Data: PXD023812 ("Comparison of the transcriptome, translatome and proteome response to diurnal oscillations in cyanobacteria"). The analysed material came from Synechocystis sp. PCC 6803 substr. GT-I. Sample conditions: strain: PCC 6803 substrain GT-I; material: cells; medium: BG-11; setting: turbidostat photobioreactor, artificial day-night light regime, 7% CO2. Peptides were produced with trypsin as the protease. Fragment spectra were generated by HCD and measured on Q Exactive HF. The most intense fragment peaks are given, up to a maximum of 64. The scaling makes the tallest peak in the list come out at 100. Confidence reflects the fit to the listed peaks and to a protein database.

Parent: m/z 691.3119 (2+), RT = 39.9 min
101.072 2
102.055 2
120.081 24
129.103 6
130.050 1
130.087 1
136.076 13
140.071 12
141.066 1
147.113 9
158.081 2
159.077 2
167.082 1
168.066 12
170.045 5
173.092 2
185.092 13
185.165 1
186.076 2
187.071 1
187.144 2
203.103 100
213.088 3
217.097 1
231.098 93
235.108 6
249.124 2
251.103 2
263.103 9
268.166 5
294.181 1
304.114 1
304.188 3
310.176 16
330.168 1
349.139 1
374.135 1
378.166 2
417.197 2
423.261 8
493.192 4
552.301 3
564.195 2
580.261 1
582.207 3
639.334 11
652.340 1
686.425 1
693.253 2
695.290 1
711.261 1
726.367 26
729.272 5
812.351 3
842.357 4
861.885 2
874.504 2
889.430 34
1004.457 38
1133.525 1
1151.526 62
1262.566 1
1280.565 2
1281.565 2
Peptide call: TEFDYSSEIYK [99%]
Mods: none
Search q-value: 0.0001
Neutral mass: 1380.609 Da
Order not fixed by the main ion series: none
Ion assignments: E immonium at 102.055, F immonium at 120.081, y1-H2O at 129.103, y1-NH3 at 130.087, Y immonium at 136.076, y1 at 147.113, a2 at 203.103, b2-H2O at 213.088, b2 at 231.098, int FD-CO at 235.108, int YS at 251.103, int FD at 263.103, int SSE at 304.114, y2 at 310.176, int SEI at 330.168, b3 at 378.166, int SSEI at 417.197, y3 at 423.261, b4 at 493.192, y4 at 552.301, y5 at 639.334, y6 at 726.367, y7 at 889.430, y8 at 1004.457, y9-H2O at 1133.525, y9 at 1151.526, y10-H2O at 1262.566, y10 at 1280.565, y10 M+1 at 1281.565